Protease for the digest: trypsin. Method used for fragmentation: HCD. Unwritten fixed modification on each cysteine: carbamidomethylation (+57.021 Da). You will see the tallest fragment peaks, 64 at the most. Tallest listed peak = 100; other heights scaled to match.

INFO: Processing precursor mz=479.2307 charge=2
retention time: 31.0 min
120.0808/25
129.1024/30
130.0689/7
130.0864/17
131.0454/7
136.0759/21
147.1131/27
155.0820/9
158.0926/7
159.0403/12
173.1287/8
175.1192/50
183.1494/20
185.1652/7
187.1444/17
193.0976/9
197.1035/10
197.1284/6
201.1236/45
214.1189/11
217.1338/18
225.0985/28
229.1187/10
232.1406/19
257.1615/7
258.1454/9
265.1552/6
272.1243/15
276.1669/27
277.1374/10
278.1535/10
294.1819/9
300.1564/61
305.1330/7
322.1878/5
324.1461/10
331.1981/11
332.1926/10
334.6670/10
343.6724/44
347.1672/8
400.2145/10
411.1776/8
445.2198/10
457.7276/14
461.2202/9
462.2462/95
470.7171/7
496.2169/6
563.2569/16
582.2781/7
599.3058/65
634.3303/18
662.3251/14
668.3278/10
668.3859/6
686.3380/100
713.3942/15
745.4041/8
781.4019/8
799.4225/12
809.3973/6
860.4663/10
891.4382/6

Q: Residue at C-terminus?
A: Residue: arginine (R).

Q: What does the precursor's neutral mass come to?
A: 956.447 Da [(m/z − 1.00728) × 2].

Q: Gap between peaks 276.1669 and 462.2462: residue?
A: The match is tryptophan (W): gap 186.0793, residue mass 186.0793.

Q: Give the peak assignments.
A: y1 at 175.1192, y2 at 276.1669, y3 at 462.2462, y4 at 599.3058, y4(2+) at 300.1564, y5 at 686.3380, y5(2+) at 343.6724, y6 at 799.4225, y6(2+) at 400.2145, b1 at 159.0403, b2 at 272.1243, b4 at 496.2169, y1-NH3 at 158.0926, y3-NH3 at 445.2198, y4-NH3 at 582.2781, y5-H2O at 668.3278, y5-H2O(2+) at 334.6670, a1 at 131.0454, prec-NH3(2+) at 470.7171, int LS-CO at 173.1287, int SH-CO at 197.1035, int LS at 201.1236, int SH at 225.0985, int HW at 324.1461, int SHW at 411.1776

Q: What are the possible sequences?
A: [Carbamyl]-DLSHWTR
Reliability: near certain
Other possibilities: none

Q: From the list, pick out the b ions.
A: b1, b2 and b4.

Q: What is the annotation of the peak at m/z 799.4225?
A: Assignment for m/z 799.4225: y6, i.e. the last 6 residues (LSHWTR), charge 1+.